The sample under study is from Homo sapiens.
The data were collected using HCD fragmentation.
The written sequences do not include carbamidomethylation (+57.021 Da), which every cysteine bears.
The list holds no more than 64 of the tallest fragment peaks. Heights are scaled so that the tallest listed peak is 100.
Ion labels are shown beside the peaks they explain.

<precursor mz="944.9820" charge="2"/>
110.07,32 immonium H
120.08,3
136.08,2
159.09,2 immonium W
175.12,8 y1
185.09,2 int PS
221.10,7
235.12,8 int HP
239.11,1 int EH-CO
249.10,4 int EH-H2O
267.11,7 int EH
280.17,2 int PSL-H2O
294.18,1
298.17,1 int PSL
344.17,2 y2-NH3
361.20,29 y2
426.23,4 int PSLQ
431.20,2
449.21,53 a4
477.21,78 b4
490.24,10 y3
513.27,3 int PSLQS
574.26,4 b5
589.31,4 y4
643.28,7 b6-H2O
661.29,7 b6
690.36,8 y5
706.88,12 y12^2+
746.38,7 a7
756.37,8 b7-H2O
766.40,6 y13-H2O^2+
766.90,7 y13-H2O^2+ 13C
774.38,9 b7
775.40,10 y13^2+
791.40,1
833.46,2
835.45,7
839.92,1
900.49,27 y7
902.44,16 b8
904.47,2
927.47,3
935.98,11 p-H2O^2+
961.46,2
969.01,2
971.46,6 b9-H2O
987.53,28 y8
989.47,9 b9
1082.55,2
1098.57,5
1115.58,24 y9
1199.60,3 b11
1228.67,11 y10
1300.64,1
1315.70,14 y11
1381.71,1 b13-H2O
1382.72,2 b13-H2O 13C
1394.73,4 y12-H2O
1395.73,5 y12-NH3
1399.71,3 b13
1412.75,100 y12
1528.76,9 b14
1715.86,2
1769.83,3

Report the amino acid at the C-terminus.
Arginine (R)

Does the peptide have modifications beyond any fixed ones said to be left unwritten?
Yes. To be listed: cyclisation to pyroglutamate on the N-terminus.

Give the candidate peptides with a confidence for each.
{"(pyro)-QVEHPSLQSPITVEWR": "confident, 99%"}

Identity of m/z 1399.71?
The ion b13 gives the peak at m/z 1399.71; it corresponds to the first 13 residues (QVEHPSLQSPITV), charge 1+.

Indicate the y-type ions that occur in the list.
y1, y2, y3, y4, y5, y7, y8, y9, y10, y11, y12 and y13.